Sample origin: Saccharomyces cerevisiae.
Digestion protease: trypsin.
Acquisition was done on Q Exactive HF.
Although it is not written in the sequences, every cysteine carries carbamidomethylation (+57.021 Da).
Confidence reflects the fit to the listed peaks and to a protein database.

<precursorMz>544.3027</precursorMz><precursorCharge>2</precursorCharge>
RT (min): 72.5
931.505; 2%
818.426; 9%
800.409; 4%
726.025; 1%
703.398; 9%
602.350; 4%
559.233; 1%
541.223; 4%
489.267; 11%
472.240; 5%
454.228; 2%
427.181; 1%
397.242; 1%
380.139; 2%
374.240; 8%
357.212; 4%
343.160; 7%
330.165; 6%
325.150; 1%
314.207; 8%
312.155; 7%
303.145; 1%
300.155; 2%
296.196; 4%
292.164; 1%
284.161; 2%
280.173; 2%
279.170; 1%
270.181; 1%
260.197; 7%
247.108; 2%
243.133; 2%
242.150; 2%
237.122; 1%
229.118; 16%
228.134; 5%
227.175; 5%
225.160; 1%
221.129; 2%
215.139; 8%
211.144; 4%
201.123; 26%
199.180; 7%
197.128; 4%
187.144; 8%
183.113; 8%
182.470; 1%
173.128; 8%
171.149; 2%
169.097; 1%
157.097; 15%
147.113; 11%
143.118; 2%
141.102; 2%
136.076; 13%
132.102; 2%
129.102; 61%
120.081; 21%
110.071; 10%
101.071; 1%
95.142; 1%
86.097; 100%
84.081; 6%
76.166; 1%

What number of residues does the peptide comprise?
A total of 10 residues.

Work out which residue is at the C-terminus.
Residue: lysine (K).

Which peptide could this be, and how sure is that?
GVLDTIDNLK (0.99)

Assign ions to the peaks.
147.113: y1
260.197: y2
374.240: y3
489.267: y4
602.350: y5
703.398: y6
818.426: y7
931.505: y8
157.097: b2
270.181: b3
357.212: y3-NH3
472.240: y4-NH3
800.409: y7-H2O
129.102: a2
187.144: internal-TI-CO
197.128: internal-TI-H2O
201.123: internal-LD-CO
215.139: internal-TI
228.134: internal-NL
229.118: internal-LD
312.155: internal-LDT-H2O
330.165: internal-LDT
343.160: internal-IDN
84.081: immonium K-NH3
86.097: immonium L/I

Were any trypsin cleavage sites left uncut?
Count: 0.

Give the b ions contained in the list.
b2 and b3.

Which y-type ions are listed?
y1, y2, y3, y4, y5, y6, y7 and y8.

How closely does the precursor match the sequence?
Error in ppm: -1.1 (calculated m/z 544.3033).